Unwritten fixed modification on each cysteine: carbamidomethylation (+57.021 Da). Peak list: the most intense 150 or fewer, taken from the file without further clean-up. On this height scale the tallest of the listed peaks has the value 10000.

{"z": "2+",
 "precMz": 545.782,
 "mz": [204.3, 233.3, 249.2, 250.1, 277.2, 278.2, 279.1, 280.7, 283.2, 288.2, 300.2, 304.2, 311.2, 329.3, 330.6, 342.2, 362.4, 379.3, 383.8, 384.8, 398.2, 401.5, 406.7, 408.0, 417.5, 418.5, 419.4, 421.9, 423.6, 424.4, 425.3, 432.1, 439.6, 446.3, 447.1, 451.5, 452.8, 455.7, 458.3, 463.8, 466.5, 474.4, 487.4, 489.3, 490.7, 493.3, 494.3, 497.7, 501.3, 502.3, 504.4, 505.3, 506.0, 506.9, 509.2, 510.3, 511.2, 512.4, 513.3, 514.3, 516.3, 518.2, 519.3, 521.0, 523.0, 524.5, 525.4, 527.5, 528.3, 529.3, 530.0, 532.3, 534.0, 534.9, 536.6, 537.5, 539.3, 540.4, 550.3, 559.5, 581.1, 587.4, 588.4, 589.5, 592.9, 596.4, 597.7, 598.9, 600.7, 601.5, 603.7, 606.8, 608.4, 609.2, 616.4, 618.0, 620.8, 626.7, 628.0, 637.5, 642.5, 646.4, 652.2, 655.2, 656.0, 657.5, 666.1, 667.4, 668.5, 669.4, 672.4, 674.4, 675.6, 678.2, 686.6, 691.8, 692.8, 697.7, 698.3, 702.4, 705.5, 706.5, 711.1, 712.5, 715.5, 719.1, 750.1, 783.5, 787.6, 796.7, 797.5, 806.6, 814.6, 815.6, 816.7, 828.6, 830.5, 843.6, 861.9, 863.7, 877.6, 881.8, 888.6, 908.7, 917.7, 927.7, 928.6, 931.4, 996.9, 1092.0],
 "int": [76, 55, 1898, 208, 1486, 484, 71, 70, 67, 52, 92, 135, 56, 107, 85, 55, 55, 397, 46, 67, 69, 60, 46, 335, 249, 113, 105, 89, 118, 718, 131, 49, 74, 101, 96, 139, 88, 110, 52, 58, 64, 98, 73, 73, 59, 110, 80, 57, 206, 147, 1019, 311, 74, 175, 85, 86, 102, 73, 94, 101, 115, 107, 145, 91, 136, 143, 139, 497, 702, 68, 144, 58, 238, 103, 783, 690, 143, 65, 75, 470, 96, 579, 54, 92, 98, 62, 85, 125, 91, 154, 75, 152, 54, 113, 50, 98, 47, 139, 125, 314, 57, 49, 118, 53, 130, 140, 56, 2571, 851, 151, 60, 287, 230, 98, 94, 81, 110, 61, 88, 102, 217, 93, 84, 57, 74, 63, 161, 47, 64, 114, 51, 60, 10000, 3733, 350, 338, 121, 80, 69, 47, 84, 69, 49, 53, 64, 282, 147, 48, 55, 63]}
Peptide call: YLFYSLER
Conf.: 0.99
Close rivals: n/a
Mods: none; Formula: C53H75N11O14; Calculated mass: 1089.5495 Da; Explained intensity: 61%; Cleavages seen: 5 of 7; Order not fixed by the main ion series: L6-R8
Ions assigned:
ion	m/z
a_2	249.2
b_2	277.2
y_6 2+	408.0
y_3	417.5
b_3	424.4
b_3 iso1	425.3
y_4	504.4
y_4 iso1	505.3
a_4	559.5
b_4	587.4
b_4 iso1	588.4
y_5	667.4
y_5 iso1	668.5
b_5	674.4
y_6	814.6
y_6 iso1	815.6
y_7	927.7
y_7 iso1	928.6

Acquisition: organism=Selaginella moellendorffii. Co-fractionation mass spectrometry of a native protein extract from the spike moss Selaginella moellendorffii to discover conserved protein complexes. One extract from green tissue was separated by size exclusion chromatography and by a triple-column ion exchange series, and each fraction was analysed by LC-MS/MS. Enzyme: trypsin. The peptides were measured on Orbitrap Fusion Lumos. MS2 resolution: low (0.5 m/z tolerance).